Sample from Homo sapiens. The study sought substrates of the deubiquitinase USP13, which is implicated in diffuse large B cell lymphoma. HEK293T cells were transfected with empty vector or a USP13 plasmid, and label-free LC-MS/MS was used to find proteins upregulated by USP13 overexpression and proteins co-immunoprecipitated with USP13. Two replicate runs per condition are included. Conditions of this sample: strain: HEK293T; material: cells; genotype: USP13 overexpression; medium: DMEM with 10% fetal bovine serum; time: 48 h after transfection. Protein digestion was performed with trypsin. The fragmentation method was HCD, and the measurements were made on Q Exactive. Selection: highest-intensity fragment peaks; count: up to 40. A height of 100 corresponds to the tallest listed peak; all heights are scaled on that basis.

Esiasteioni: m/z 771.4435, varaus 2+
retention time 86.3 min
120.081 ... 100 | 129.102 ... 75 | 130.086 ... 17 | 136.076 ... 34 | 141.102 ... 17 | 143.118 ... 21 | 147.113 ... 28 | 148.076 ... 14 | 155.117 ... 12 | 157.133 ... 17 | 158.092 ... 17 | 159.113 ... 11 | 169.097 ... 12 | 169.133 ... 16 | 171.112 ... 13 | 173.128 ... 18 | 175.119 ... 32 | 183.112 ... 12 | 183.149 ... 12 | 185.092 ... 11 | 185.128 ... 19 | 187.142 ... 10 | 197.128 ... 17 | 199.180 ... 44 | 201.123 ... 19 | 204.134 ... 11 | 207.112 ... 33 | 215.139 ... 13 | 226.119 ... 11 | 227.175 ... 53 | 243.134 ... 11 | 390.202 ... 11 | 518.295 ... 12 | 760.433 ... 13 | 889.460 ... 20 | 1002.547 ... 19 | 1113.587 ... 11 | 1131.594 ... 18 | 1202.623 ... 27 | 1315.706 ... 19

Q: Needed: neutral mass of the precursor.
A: In daltons, 1540.872, from (m/z − 1.00728) × 2.

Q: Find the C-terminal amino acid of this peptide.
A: Lysine (K).

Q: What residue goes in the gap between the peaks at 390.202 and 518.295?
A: Gap 128.093: lysine (K), residue mass 128.095.

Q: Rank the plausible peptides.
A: ILLAELEQ[Deamidated]LKGQ[Deamidated]GK
How sure: 98%

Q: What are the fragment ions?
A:
129.102 y1-H2O
130.086 y1-NH3
147.113 y1
199.180 a2
204.134 y2
227.175 b2
390.202 y4
518.295 y5
760.433 y7
889.460 y8
1002.547 y9
1113.587 y10-H2O
1131.594 y10
1202.623 y11
1315.706 y12

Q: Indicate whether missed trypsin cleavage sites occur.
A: Count: 1. Location: after K10.